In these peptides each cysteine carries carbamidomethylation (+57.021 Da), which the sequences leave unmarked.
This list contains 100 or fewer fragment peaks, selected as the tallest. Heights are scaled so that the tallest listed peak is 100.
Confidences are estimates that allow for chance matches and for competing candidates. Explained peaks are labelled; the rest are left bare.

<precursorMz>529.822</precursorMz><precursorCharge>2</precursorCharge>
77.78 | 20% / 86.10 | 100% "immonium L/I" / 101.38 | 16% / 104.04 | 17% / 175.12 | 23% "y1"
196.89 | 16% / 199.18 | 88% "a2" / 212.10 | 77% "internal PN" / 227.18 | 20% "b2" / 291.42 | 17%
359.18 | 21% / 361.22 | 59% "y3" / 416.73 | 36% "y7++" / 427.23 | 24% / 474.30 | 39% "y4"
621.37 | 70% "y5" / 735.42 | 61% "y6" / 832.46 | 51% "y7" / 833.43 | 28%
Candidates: {"LLPNFISVR": 0.99}
Modified residues: none
Formula: C50H83N13O12
Explained intensity: 80%
Bonds covered: 6 of 8

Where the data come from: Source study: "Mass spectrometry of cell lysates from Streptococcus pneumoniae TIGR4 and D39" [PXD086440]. The study covers Streptococcus pneumoniae TIGR4 and Streptococcus pneumoniae D39. The sample: strain: TIGR4; genotype: wild type; material: cell lysate; extract: size-exclusion fractions 4-5, >10 kDa, SDS-PAGE band. Enzymatic digestion was performed using trypsin. Source instrument: Q Exactive HF.